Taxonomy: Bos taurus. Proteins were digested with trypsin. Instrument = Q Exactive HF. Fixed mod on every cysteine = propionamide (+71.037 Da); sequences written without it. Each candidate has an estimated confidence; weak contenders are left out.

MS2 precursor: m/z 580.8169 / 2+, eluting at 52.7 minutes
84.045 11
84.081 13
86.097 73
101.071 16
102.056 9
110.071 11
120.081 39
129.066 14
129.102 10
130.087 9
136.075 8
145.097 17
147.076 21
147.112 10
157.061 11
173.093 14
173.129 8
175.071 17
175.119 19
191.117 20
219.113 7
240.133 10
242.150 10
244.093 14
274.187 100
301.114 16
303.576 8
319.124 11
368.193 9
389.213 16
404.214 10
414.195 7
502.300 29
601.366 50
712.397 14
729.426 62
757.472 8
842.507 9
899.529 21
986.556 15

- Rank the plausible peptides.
  SSSGLQVLDVR (almost certain, 99%)

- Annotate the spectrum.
  175.119 is y_1; 274.187 is y_2; 389.213 is y_3; 502.300 is y_4; 601.366 is y_5; 729.426 is y_6; 842.507 is y_7; 899.529 is y_8; 986.556 is y_9; 175.071 is b_2; 319.124 is b_4; 712.397 is y_6-NH3; 157.061 is b_2-H2O; 244.093 is b_3-H2O; 301.114 is b_4-H2O; 414.195 is b_5-H2O; 147.076 is a_2; 242.150 is internal LQ; 84.045 is Imm-Q-NH3; 86.097 is Imm-L/I; 101.071 is Imm-Q